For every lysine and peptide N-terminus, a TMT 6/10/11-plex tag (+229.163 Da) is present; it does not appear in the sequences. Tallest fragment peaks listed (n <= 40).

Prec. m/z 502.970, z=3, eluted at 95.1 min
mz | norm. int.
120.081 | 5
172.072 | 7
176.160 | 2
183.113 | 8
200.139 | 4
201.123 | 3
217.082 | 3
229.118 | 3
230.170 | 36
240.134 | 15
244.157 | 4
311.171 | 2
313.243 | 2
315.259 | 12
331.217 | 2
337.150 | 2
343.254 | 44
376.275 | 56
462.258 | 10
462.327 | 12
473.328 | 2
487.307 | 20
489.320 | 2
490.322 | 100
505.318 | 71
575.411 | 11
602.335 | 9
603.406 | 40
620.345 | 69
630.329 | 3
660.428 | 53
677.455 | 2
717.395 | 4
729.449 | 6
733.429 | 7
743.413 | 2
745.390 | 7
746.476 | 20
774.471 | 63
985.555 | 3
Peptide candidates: {"LFIGNLDEK": "near certain"}
Mods: only the fixed ones
Matched intensity: 89%
Bond coverage: 8 of 8
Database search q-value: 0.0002
Observed mass: 1505.888 Da
Order not shown by the fragments: none
Ion assignments: 120.081 is immonium F | 172.072 is int. GN | 201.123 is int. LD-CO | 229.118 is int. LD | 230.170 is intact tag | 244.157 is y_2-H2O^2+ | 315.259 is a_1 | 343.254 is b_1 | 376.275 is y_1 | 462.327 is a_2 | 487.307 is y_2-H2O | 490.322 is b_2 | 505.318 is y_2 | 575.411 is a_3 | 602.335 is y_3-H2O | 603.406 is b_3 | 620.345 is y_3 | 660.428 is b_4 | 733.429 is y_4 | 746.476 is a_5 | 774.471 is b_5 | 985.555 is b_7-NH3

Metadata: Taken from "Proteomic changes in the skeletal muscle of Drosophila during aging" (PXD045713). The sample under study is from Drosophila melanogaster. Conditions of this sample: run type: fraction series; strain: w1118; material: thorax (skeletal muscle), male; mixed conditions: age 1 week and 8 weeks; fraction: 8. Cleavage enzyme: trypsin. Fragmentation: HCD; instrument: Orbitrap Fusion.